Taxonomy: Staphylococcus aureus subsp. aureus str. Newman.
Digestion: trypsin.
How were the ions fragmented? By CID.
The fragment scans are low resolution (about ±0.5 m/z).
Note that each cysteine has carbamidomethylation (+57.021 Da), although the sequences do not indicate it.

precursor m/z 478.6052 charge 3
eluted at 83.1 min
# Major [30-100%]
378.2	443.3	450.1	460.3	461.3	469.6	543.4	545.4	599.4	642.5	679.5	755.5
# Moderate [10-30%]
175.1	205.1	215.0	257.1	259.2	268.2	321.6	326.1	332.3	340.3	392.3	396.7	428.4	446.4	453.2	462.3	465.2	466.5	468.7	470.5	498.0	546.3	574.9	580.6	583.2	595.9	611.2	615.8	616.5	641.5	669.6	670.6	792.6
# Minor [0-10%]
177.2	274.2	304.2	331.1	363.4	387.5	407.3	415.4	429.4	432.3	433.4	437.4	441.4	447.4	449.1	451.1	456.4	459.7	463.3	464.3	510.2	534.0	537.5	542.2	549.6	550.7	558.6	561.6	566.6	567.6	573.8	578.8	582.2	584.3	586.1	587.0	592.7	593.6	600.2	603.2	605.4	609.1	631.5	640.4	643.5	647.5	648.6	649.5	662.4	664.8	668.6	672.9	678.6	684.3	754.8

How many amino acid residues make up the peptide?
It has 12 residues.

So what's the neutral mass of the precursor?
1432.794 Da, the result of (m/z minus 1.00728) times 3.

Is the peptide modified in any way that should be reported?
Yes. To be listed: a heavy SILAC label on K2 and a heavy SILAC label on K12.

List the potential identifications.
#1 SK[+8.0142]LQDVIVQEMK[+8.0142] - secure

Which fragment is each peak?
b(6)²⁺ (340.3), y(6)²⁺ (378.2), y(3) (415.4), b(8)²⁺ (446.4), y(11)³⁺ (450.1), y(4) (543.4), y(9)²⁺ (549.6), b(10)²⁺ (574.9), y(5) (642.5), y(5) M+1 (643.5), b(6) (679.5), y(6) (755.5), b(7) (792.6)

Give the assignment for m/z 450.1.
At m/z 450.1: y(11)³⁺, corresponding to the last 11 residues (KLQDVIVQEMK), charge 3+.